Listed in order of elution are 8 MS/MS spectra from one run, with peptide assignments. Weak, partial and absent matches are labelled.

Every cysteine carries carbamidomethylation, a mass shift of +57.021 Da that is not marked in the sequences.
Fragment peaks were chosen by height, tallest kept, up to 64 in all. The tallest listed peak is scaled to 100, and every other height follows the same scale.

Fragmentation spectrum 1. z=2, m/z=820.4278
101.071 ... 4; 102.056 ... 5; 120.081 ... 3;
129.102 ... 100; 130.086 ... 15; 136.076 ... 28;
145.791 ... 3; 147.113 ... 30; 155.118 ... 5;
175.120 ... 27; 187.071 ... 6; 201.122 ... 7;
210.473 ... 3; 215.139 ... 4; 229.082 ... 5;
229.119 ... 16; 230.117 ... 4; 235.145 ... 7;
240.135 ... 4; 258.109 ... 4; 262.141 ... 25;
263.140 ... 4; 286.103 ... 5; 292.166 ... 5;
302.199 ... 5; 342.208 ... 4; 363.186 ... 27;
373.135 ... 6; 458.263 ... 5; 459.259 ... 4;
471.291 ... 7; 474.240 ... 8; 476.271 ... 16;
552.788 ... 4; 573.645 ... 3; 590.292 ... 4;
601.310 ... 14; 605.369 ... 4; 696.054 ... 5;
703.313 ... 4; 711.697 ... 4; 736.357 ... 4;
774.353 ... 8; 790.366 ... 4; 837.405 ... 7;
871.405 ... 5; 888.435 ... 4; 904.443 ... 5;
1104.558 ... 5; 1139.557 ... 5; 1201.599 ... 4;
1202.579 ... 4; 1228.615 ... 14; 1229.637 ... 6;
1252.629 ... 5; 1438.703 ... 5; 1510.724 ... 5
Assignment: KAGELNEEYKLTDK as its M+2 isotope (prob. 0.99)
Modified residues: none
Peak annotations:
101.071 ... 4 [none]; 102.056 ... 5 [immonium E]; 120.081 ... 3 [none];
129.102 ... 100 [y(1)-H2O]; 130.086 ... 15 [y(1)-NH3]; 136.076 ... 28 [immonium Y];
145.791 ... 3 [none]; 147.113 ... 30 [y(1)]; 155.118 ... 5 [none];
175.120 ... 27 [none]; 187.071 ... 6 [none]; 201.122 ... 7 [none];
210.473 ... 3 [none]; 215.139 ... 4 [none]; 229.082 ... 5 [none];
229.119 ... 16 [none]; 230.117 ... 4 [none]; 235.145 ... 7 [none];
240.135 ... 4 [b(3)-NH3]; 258.109 ... 4 [AGE internal]; 262.141 ... 25 [y(2)];
263.140 ... 4 [none]; 286.103 ... 5 [none]; 292.166 ... 5 [none];
302.199 ... 5 [none]; 342.208 ... 4 [none]; 363.186 ... 27 [y(3)];
373.135 ... 6 [NEE internal]; 458.263 ... 5 [y(4)-H2O]; 459.259 ... 4 [none];
471.291 ... 7 [none]; 474.240 ... 8 [none]; 476.271 ... 16 [y(4)];
552.788 ... 4 [none]; 573.645 ... 3 [none]; 590.292 ... 4 [none];
601.310 ... 14 [none]; 605.369 ... 4 [none]; 696.054 ... 5 [none];
703.313 ... 4 [none]; 711.697 ... 4 [none]; 736.357 ... 4 [none];
774.353 ... 8 [none]; 790.366 ... 4 [none]; 837.405 ... 7 [none];
871.405 ... 5 [b(8)]; 888.435 ... 4 [none]; 904.443 ... 5 [none];
1104.558 ... 5 [none]; 1139.557 ... 5 [y(9)]; 1201.599 ... 4 [none];
1202.579 ... 4 [none]; 1228.615 ... 14 [none]; 1229.637 ... 6 [none];
1252.629 ... 5 [y(10)]; 1438.703 ... 5 [y(12)]; 1510.724 ... 5 [none]

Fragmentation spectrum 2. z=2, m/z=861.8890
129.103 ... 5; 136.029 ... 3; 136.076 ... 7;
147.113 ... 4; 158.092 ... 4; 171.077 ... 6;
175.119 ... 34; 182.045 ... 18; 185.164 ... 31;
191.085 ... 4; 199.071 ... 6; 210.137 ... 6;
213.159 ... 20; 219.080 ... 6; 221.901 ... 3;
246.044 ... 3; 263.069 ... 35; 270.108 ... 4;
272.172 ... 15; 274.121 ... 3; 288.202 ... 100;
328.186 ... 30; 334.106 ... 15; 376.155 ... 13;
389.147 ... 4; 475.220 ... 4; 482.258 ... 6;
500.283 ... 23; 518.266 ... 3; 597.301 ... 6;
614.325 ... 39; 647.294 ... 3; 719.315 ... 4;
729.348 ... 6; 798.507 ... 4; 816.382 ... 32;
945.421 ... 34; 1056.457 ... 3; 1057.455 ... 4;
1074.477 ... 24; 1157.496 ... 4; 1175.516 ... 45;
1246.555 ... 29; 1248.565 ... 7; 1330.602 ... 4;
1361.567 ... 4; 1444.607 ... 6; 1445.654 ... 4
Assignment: VLDM(ox)ATEESDNPDLR as its M+2 isotope (prob. 0.99)
Modified residues: oxidation on M4
Peak annotations:
129.103 ... 5 [none]; 136.029 ... 3 [none]; 136.076 ... 7 [none];
147.113 ... 4 [none]; 158.092 ... 4 [y(1)-NH3]; 171.077 ... 6 [none];
175.119 ... 34 [y(1)]; 182.045 ... 18 [none]; 185.164 ... 31 [a(2)];
191.085 ... 4 [M(ox)A-CO internal]; 199.071 ... 6 [none]; 210.137 ... 6 [none];
213.159 ... 20 [b(2)]; 219.080 ... 6 [M(ox)A internal]; 221.901 ... 3 [none];
246.044 ... 3 [none]; 263.069 ... 35 [DM(ox) internal]; 270.108 ... 4 [none];
272.172 ... 15 [none]; 274.121 ... 3 [none]; 288.202 ... 100 [y(2)];
328.186 ... 30 [b(3)]; 334.106 ... 15 [DM(ox)A internal]; 376.155 ... 13 [LDM(ox) internal];
389.147 ... 4 [none]; 475.220 ... 4 [b(4)]; 482.258 ... 6 [b(5)-CH4SO];
500.283 ... 23 [y(4)]; 518.266 ... 3 [none]; 597.301 ... 6 [y(5)-NH3];
614.325 ... 39 [y(5)]; 647.294 ... 3 [none]; 719.315 ... 4 [none];
729.348 ... 6 [y(6)]; 798.507 ... 4 [none]; 816.382 ... 32 [y(7)];
945.421 ... 34 [y(8)]; 1056.457 ... 3 [y(9)-H2O]; 1057.455 ... 4 [y(9)-NH3];
1074.477 ... 24 [y(9)]; 1157.496 ... 4 [y(10)-H2O]; 1175.516 ... 45 [y(10)];
1246.555 ... 29 [y(11)]; 1248.565 ... 7 [none]; 1330.602 ... 4 [none];
1361.567 ... 4 [none]; 1444.607 ... 6 [y(13)-CH4SO]; 1445.654 ... 4 [none]

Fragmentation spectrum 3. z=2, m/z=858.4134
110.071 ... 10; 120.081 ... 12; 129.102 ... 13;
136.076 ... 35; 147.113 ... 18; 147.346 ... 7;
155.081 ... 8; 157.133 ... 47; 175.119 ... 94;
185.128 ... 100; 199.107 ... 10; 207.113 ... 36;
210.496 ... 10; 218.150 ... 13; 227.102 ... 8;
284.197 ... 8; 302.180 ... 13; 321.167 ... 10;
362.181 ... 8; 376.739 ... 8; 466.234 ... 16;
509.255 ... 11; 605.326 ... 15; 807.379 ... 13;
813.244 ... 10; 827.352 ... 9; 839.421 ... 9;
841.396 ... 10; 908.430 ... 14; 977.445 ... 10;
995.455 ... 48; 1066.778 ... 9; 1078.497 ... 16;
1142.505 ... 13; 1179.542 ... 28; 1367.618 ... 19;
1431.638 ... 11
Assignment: ALVSTTM(ox)STSDESTLR as its M+1 isotope (prob. 0.99)
Modified residues: oxidation on M7
Peak annotations:
110.071 ... 10 [none]; 120.081 ... 12 [none]; 129.102 ... 13 [none];
136.076 ... 35 [none]; 147.113 ... 18 [none]; 147.346 ... 7 [none];
155.081 ... 8 [none]; 157.133 ... 47 [a(2)]; 175.119 ... 94 [y(1)];
185.128 ... 100 [b(2)]; 199.107 ... 10 [none]; 207.113 ... 36 [none];
210.496 ... 10 [none]; 218.150 ... 13 [none]; 227.102 ... 8 [none];
284.197 ... 8 [b(3)]; 302.180 ... 13 [none]; 321.167 ... 10 [none];
362.181 ... 8 [none]; 376.739 ... 8 [none]; 466.234 ... 16 [none];
509.255 ... 11 [none]; 605.326 ... 15 [y(5)]; 807.379 ... 13 [b(8)];
813.244 ... 10 [none]; 827.352 ... 9 [none]; 839.421 ... 9 [none];
841.396 ... 10 [none]; 908.430 ... 14 [b(9)]; 977.445 ... 10 [b(10)-H2O];
995.455 ... 48 [b(10)]; 1066.778 ... 9 [none]; 1078.497 ... 16 [y(10)-CH4SO];
1142.505 ... 13 [y(10)]; 1179.542 ... 28 [y(11)-CH4SO]; 1367.618 ... 19 [none];
1431.638 ... 11 [y(13)]

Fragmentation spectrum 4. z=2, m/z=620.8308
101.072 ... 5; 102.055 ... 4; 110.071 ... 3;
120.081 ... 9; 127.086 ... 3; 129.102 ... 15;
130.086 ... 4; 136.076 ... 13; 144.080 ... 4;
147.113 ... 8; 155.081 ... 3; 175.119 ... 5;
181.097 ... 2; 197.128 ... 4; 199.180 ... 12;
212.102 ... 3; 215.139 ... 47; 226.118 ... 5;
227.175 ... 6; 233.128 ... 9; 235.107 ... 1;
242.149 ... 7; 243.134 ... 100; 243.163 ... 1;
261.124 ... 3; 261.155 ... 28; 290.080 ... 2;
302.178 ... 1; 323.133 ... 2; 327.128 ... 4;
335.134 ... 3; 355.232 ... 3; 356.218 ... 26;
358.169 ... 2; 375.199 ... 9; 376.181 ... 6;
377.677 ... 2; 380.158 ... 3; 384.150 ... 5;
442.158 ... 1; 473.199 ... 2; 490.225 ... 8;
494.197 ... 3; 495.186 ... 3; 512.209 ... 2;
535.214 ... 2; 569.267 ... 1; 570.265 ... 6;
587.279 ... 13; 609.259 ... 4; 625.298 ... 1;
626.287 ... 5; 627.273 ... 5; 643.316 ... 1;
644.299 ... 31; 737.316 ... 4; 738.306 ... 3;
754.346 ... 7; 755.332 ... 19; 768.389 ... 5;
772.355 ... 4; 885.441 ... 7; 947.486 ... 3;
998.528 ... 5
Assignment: IELLQGPN(deam)NNK (prob. 0.70); or IELLQGPNN(deam)NK (prob. 0.25)
Localization is not certain.
Peak annotations under the best match:
101.072 ... 5 [immonium Q]; 102.055 ... 4 [immonium E]; 110.071 ... 3 [none];
120.081 ... 9 [none]; 127.086 ... 3 [GP-CO internal]; 129.102 ... 15 [y(1)-H2O];
130.086 ... 4 [y(1)-NH3]; 136.076 ... 13 [none]; 144.080 ... 4 [none];
147.113 ... 8 [y(1)]; 155.081 ... 3 [GP internal]; 175.119 ... 5 [none];
181.097 ... 2 [none]; 197.128 ... 4 [none]; 199.180 ... 12 [LL-CO internal];
212.102 ... 3 [none]; 215.139 ... 47 [a(2)]; 226.118 ... 5 [none];
227.175 ... 6 [LL internal]; 233.128 ... 9 [none]; 235.107 ... 1 [none];
242.149 ... 7 [LQ internal]; 243.134 ... 100 [b(2)]; 243.163 ... 1 [none];
261.124 ... 3 [none]; 261.155 ... 28 [y(2)]; 290.080 ... 2 [none];
302.178 ... 1 [none]; 323.133 ... 2 [none]; 327.128 ... 4 [PN(deam)N internal];
335.134 ... 3 [none]; 355.232 ... 3 [LLQ internal]; 356.218 ... 26 [b(3)];
358.169 ... 2 [y(3)-NH3]; 375.199 ... 9 [y(3)]; 376.181 ... 6 [none];
377.677 ... 2 [none]; 380.158 ... 3 [none]; 384.150 ... 5 [GPN(deam)N internal];
442.158 ... 1 [none]; 473.199 ... 2 [y(4)-NH3]; 490.225 ... 8 [y(4)];
494.197 ... 3 [none]; 495.186 ... 3 [none]; 512.209 ... 2 [none];
535.214 ... 2 [none]; 569.267 ... 1 [none]; 570.265 ... 6 [none];
587.279 ... 13 [y(5)]; 609.259 ... 4 [none]; 625.298 ... 1 [none];
626.287 ... 5 [none]; 627.273 ... 5 [y(6)-NH3]; 643.316 ... 1 [none];
644.299 ... 31 [y(6)]; 737.316 ... 4 [none]; 738.306 ... 3 [none];
754.346 ... 7 [none]; 755.332 ... 19 [y(7)-NH3]; 768.389 ... 5 [none];
772.355 ... 4 [y(7)]; 885.441 ... 7 [y(8)]; 947.486 ... 3 [none];
998.528 ... 5 [y(9)]

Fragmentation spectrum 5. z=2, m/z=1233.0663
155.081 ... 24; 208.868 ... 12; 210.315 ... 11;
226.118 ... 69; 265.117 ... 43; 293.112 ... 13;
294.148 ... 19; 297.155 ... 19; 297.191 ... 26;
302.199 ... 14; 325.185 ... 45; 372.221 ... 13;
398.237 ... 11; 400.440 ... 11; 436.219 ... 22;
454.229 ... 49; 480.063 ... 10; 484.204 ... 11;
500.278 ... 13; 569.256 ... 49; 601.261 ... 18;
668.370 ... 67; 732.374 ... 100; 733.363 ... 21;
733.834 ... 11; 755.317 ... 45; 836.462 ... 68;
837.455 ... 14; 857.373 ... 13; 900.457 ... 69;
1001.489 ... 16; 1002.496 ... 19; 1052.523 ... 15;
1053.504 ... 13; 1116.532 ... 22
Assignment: EYTPGAVEDADTVDTPAPAQAAM(ox)K as its M+1 isotope (prob. 0.90)
Modified residues: oxidation on M23
Peak annotations:
155.081 ... 24 [none]; 208.868 ... 12 [none]; 210.315 ... 11 [none];
226.118 ... 69 [PGA internal]; 265.117 ... 43 [a(2)]; 293.112 ... 13 [b(2)];
294.148 ... 19 [y(2)]; 297.155 ... 19 [PAQ internal]; 297.191 ... 26 [none];
302.199 ... 14 [none]; 325.185 ... 45 [PGAV internal]; 372.221 ... 13 [y(4)-CH4SO];
398.237 ... 11 [none]; 400.440 ... 11 [none]; 436.219 ... 22 [y(4)];
454.229 ... 49 [PGAVE internal]; 480.063 ... 10 [none]; 484.204 ... 11 [none];
500.278 ... 13 [y(5)-CH4SO]; 569.256 ... 49 [PGAVED internal]; 601.261 ... 18 [b(6)-H2O];
668.370 ... 67 [y(7)-CH4SO]; 732.374 ... 100 [y(7)]; 733.363 ... 21 [none];
733.834 ... 11 [none]; 755.317 ... 45 [none]; 836.462 ... 68 [y(9)-CH4SO];
837.455 ... 14 [none]; 857.373 ... 13 [none]; 900.457 ... 69 [y(9)];
1001.489 ... 16 [none]; 1002.496 ... 19 [none]; 1052.523 ... 15 [none];
1053.504 ... 13 [none]; 1116.532 ... 22 [y(11)]

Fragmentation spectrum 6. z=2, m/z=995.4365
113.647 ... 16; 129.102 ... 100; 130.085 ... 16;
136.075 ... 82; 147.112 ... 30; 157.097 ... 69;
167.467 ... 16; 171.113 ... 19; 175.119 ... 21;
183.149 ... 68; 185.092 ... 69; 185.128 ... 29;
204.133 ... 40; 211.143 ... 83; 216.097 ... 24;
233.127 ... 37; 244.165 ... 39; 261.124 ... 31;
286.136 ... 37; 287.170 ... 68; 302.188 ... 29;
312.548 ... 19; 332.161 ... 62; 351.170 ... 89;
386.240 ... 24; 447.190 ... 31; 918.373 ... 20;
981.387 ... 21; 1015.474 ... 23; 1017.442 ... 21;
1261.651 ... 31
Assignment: LPYADQGYVDDDADVM(ox)GK as its M+2 isotope (prob. 0.75); or other (prob. 0.25)
Peak annotations:
113.647 ... 16 [none]; 129.102 ... 100 [y(1)-H2O]; 130.085 ... 16 [y(1)-NH3];
136.075 ... 82 [immonium Y]; 147.112 ... 30 [y(1)]; 157.097 ... 69 [none];
167.467 ... 16 [none]; 171.113 ... 19 [none]; 175.119 ... 21 [none];
183.149 ... 68 [a(2)]; 185.092 ... 69 [none]; 185.128 ... 29 [none];
204.133 ... 40 [y(2)]; 211.143 ... 83 [b(2)]; 216.097 ... 24 [none];
233.127 ... 37 [none]; 244.165 ... 39 [none]; 261.124 ... 31 [none];
286.136 ... 37 [ADV internal]; 287.170 ... 68 [y(3)-CH4SO]; 302.188 ... 29 [none];
312.548 ... 19 [none]; 332.161 ... 62 [PYA internal]; 351.170 ... 89 [y(3)];
386.240 ... 24 [y(4)-CH4SO]; 447.190 ... 31 [none]; 918.373 ... 20 [none];
981.387 ... 21 [y(9)]; 1015.474 ... 23 [none]; 1017.442 ... 21 [none];
1261.651 ... 31 [none]

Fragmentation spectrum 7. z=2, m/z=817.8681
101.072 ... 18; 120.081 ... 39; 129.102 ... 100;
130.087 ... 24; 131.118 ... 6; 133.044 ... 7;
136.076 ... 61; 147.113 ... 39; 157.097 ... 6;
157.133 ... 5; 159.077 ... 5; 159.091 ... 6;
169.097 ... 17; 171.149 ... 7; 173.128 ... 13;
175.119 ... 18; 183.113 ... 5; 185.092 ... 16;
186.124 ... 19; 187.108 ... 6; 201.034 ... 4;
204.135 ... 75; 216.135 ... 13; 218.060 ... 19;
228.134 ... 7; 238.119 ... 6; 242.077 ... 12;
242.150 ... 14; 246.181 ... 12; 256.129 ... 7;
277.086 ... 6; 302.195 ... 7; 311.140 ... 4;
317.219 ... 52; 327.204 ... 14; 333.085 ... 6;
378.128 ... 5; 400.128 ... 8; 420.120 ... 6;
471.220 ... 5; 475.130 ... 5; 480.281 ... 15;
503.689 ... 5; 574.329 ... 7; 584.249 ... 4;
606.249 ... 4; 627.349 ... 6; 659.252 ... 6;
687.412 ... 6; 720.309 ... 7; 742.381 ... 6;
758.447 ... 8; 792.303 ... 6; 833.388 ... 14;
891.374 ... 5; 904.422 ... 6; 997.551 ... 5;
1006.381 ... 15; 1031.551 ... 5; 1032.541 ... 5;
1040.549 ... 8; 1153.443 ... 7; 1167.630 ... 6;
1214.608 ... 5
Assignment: GCDSKEDVDFYLGK as its M+2 isotope (prob. 0.99)
Modified residues: only the fixed ones
Peak annotations:
101.072 ... 18 [none]; 120.081 ... 39 [immonium F]; 129.102 ... 100 [y(1)-H2O];
130.087 ... 24 [y(1)-NH3]; 131.118 ... 6 [none]; 133.044 ... 7 [immonium C(cam)];
136.076 ... 61 [immonium Y]; 147.113 ... 39 [y(1)]; 157.097 ... 6 [none];
157.133 ... 5 [none]; 159.077 ... 5 [none]; 159.091 ... 6 [none];
169.097 ... 17 [none]; 171.149 ... 7 [none]; 173.128 ... 13 [none];
175.119 ... 18 [none]; 183.113 ... 5 [none]; 185.092 ... 16 [none];
186.124 ... 19 [y(2)-H2O]; 187.108 ... 6 [y(2)-NH3]; 201.034 ... 4 [none];
204.135 ... 75 [y(2)]; 216.135 ... 13 [SK internal]; 218.060 ... 19 [b(2)];
228.134 ... 7 [none]; 238.119 ... 6 [none]; 242.077 ... 12 [none];
242.150 ... 14 [none]; 246.181 ... 12 [none]; 256.129 ... 7 [none];
277.086 ... 6 [none]; 302.195 ... 7 [none]; 311.140 ... 4 [FY internal];
317.219 ... 52 [y(3)]; 327.204 ... 14 [none]; 333.085 ... 6 [b(3)];
378.128 ... 5 [none]; 400.128 ... 8 [none]; 420.120 ... 6 [b(4)];
471.220 ... 5 [none]; 475.130 ... 5 [none]; 480.281 ... 15 [y(4)];
503.689 ... 5 [b(9)^2+]; 574.329 ... 7 [none]; 584.249 ... 4 [none];
606.249 ... 4 [none]; 627.349 ... 6 [y(5)]; 659.252 ... 6 [b(6)-H2O];
687.412 ... 6 [none]; 720.309 ... 7 [none]; 742.381 ... 6 [y(6)];
758.447 ... 8 [none]; 792.303 ... 6 [none]; 833.388 ... 14 [none];
891.374 ... 5 [none]; 904.422 ... 6 [none]; 997.551 ... 5 [none];
1006.381 ... 15 [b(9)]; 1031.551 ... 5 [none]; 1032.541 ... 5 [none];
1040.549 ... 8 [none]; 1153.443 ... 7 [b(10)]; 1167.630 ... 6 [none];
1214.608 ... 5 [none]

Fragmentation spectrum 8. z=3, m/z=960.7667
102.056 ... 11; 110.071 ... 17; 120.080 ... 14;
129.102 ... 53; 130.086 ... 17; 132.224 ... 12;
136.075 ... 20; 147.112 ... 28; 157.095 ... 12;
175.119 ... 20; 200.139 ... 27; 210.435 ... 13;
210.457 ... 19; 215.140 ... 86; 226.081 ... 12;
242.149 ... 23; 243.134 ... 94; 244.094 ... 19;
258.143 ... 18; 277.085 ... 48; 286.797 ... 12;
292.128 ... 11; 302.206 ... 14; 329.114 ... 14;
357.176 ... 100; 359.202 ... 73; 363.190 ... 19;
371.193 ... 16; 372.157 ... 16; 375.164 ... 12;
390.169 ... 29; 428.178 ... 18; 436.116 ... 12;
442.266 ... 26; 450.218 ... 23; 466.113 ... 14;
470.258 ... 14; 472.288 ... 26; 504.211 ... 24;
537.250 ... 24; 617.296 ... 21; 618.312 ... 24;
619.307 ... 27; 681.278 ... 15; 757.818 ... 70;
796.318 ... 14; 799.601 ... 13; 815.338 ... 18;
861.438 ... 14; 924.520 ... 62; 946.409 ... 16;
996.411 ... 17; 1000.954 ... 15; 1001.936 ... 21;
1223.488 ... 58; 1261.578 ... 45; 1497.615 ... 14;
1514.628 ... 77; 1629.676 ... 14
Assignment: IENLM(ox)EIQYVN(deam)PGHNNAEEESSSEK as its M+2 isotope (prob. 0.85); or other (prob. 0.15)
Modified residues: oxidation on M5 and deamidation on N11
Peak annotations:
102.056 ... 11 [immonium E]; 110.071 ... 17 [immonium H]; 120.080 ... 14 [none];
129.102 ... 53 [y(1)-H2O]; 130.086 ... 17 [y(1)-NH3]; 132.224 ... 12 [none];
136.075 ... 20 [immonium Y]; 147.112 ... 28 [y(1)]; 157.095 ... 12 [none];
175.119 ... 20 [none]; 200.139 ... 27 [none]; 210.435 ... 13 [none];
210.457 ... 19 [none]; 215.140 ... 86 [a(2)]; 226.081 ... 12 [EN-H2O internal];
242.149 ... 23 [IQ internal]; 243.134 ... 94 [b(2)]; 244.094 ... 19 [EN internal];
258.143 ... 18 [y(2)-H2O]; 277.085 ... 48 [M(ox)E internal]; 286.797 ... 12 [none];
292.128 ... 11 [QY internal]; 302.206 ... 14 [none]; 329.114 ... 14 [none];
357.176 ... 100 [b(3)]; 359.202 ... 73 [none]; 363.190 ... 19 [y(3)];
371.193 ... 16 [EIQ internal]; 372.157 ... 16 [LM(ox)E-H2O internal]; 375.164 ... 12 [none];
390.169 ... 29 [LM(ox)E internal]; 428.178 ... 18 [none]; 436.116 ... 12 [none];
442.266 ... 26 [a(4)]; 450.218 ... 23 [y(4)]; 466.113 ... 14 [none];
470.258 ... 14 [b(4)]; 472.288 ... 26 [none]; 504.211 ... 24 [ENLM(ox) internal];
537.250 ... 24 [y(5)]; 617.296 ... 21 [b(5)]; 618.312 ... 24 [none];
619.307 ... 27 [none]; 681.278 ... 15 [none]; 757.818 ... 70 [y(14)^2+];
796.318 ... 14 [none]; 799.601 ... 13 [none]; 815.338 ... 18 [y(15)^2+];
861.438 ... 14 [none]; 924.520 ... 62 [none]; 946.409 ... 16 [y(17)^2+];
996.411 ... 17 [none]; 1000.954 ... 15 [none]; 1001.936 ... 21 [y(18)-NH3^2+];
1223.488 ... 58 [y(11)]; 1261.578 ... 45 [y(22)^2+]; 1497.615 ... 14 [y(14)-NH3];
1514.628 ... 77 [y(14)]; 1629.676 ... 14 [y(15)]

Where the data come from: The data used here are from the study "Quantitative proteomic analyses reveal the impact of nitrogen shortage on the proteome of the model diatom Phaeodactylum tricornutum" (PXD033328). Source species: Phaeodactylum tricornutum. Digestion: trypsin. The instrument in this experiment was Q Exactive HF; ions were fragmented by HCD.